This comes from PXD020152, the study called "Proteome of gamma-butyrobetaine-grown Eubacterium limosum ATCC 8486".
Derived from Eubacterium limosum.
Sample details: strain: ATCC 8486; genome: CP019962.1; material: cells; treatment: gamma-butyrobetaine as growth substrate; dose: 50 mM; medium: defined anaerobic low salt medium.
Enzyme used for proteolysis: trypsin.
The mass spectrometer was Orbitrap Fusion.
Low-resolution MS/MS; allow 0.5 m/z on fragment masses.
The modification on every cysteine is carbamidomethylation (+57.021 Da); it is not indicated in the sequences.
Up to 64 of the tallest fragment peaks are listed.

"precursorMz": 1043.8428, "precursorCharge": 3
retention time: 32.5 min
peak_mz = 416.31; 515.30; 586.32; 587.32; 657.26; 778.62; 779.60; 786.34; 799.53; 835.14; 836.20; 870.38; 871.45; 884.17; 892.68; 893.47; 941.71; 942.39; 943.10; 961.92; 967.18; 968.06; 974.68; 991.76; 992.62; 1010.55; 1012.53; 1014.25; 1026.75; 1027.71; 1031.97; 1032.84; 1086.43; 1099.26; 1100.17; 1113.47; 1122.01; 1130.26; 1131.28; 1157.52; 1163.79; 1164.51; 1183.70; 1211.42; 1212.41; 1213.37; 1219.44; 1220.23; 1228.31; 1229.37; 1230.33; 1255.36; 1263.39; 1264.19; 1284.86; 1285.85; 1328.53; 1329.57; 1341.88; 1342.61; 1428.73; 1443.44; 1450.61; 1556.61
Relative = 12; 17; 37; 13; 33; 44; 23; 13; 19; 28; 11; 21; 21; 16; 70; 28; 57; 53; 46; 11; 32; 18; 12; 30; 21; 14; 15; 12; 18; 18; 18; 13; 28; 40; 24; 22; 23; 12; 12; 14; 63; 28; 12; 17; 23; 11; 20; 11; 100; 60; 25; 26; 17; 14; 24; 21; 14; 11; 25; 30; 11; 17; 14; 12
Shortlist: {"ETGCNLEENTVVDIKDENQAANVAVGLAR": "99%"}
PTMs: only the fixed ones; Elemental formula: C128H213N39O50S; Calculated monoisotopic mass: 3128.5044 Da; Precursor error: +0.7 ppm; Backbone bonds with an ion: 18 of 28; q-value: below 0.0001
Assigned peaks:
y4	416.31
y5	515.30
y6	586.32
y6 M+1	587.32
b6-H2O or y13^2	657.26
y15^2	778.62
b7-H2O	786.34
y8	799.53
y16^2	835.14
y9	870.38
y17^2	892.68
y10	941.71
y18^2	942.39
y27^3	967.18
y19^2	991.76
y21^2	1099.26
y22^2	1163.79
y12	1183.70
y23^2	1228.31
y24^2	1284.86
b12-H2O	1328.53
y25^2	1341.88
y27^2	1450.61